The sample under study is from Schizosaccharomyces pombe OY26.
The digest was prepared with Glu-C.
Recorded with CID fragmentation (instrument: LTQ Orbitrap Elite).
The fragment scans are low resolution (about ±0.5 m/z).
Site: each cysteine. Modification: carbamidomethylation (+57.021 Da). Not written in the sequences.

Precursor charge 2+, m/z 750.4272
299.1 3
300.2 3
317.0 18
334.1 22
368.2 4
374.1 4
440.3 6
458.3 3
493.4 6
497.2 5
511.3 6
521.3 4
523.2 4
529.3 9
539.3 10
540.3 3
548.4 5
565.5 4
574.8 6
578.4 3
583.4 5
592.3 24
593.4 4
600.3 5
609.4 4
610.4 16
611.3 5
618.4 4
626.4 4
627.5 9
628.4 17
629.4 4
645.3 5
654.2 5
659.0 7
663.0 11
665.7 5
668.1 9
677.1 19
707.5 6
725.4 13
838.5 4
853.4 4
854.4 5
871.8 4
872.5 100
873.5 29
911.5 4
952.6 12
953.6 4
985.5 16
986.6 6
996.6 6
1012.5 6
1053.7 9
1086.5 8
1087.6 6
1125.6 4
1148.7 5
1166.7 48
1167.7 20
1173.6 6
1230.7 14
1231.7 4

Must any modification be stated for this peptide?
No, none.

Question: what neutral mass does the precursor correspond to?
By the relation M = (m/z − 1.00728) × 2, M is 1498.840 Da.

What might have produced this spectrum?
1) VAVGSTLPKVTLWE, probability 99%

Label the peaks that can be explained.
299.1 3 a4
300.2 3 none
317.0 18 none
334.1 22 y2
368.2 4 none
374.1 4 none
440.3 6 none
458.3 3 none
493.4 6 y8^2+
497.2 5 b6-H2O
511.3 6 none
521.3 4 none
523.2 4 none
529.3 9 none
539.3 10 none
540.3 3 none
548.4 5 y4
565.5 4 none
574.8 6 none
578.4 3 none
583.4 5 none
592.3 24 none
593.4 4 none
600.3 5 a7
609.4 4 none
610.4 16 b7-H2O
611.3 5 b7-H2O 13C
618.4 4 none
626.4 4 none
627.5 9 none
628.4 17 b7
629.4 4 none
645.3 5 none
654.2 5 none
659.0 7 none
663.0 11 none
665.7 5 none
668.1 9 none
677.1 19 b13^2+
707.5 6 none
725.4 13 b8
838.5 4 none
853.4 4 b9
854.4 5 none
871.8 4 none
872.5 100 y7
873.5 29 y7 13C
911.5 4 none
952.6 12 b10
953.6 4 b10 13C
985.5 16 y8
986.6 6 y8 13C
996.6 6 none
1012.5 6 none
1053.7 9 b11
1086.5 8 y9
1087.6 6 y9 13C
1125.6 4 none
1148.7 5 b12-H2O
1166.7 48 b12
1167.7 20 b12 13C
1173.6 6 y10
1230.7 14 y11
1231.7 4 y11 13C

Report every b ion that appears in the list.
b7, b8, b9, b10, b11, b12 and b13.

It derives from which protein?
Peroxisomal membrane associated protein 20 (pmp20, O14313), residues 2 to 15.

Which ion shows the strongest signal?
The ion y7 accounts for m/z 872.5: the last 7 residues (PKVTLWE), charge 1+.

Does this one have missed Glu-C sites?
None were missed.